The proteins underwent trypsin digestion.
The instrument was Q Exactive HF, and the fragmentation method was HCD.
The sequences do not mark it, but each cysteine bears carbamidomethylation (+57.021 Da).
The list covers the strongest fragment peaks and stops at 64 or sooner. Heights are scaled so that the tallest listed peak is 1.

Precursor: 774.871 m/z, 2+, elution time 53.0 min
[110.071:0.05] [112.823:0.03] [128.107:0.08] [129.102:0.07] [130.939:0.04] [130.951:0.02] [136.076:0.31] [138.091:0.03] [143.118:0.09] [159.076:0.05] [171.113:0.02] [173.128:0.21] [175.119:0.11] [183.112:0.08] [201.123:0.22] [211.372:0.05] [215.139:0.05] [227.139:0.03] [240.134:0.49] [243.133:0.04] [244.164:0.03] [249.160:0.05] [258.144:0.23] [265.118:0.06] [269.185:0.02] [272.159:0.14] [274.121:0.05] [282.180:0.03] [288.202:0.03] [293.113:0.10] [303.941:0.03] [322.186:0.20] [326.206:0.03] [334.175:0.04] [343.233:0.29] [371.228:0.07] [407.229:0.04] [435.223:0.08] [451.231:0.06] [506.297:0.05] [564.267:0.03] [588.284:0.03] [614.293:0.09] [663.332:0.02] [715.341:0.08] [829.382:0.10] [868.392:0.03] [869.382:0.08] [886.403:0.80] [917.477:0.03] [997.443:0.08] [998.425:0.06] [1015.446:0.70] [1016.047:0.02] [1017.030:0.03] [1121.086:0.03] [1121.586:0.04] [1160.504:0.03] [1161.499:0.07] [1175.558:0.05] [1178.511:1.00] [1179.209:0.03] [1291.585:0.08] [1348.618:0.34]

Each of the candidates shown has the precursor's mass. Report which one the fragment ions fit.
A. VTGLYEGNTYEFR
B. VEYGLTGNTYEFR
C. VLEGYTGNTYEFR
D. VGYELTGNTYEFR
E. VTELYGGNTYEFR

A, which is VTGLYEGNTYEFR. Matched fragment ions of the b and y series: 15 for A, 8 for B, 8 for C, 8 for D and 10 for E.

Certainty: confident
Peak identities: 136.076 -> Y immonium; 143.118 -> internal GL-CO; 159.076 -> internal TG; 171.113 -> internal GL; 173.128 -> a2; 175.119 -> y1; 183.112 -> b2-H2O; 201.123 -> b2; 240.134 -> b3-H2O; 258.144 -> b3; 265.118 -> internal TY; 272.159 -> internal TGL; 293.113 -> internal YE; 322.186 -> y2; 334.175 -> internal GLY; 343.233 -> a4; 371.228 -> b4; 435.223 -> internal TGLY; 451.231 -> y3; 614.293 -> y4; 663.332 -> b6; 715.341 -> y5; 829.382 -> y6; 868.392 -> y7-H2O; 869.382 -> y7-NH3; 886.403 -> y7; 997.443 -> y8-H2O; 998.425 -> y8-NH3; 1015.446 -> y8; 1160.504 -> y9-H2O; 1178.511 -> y9; 1291.585 -> y10; 1348.618 -> y11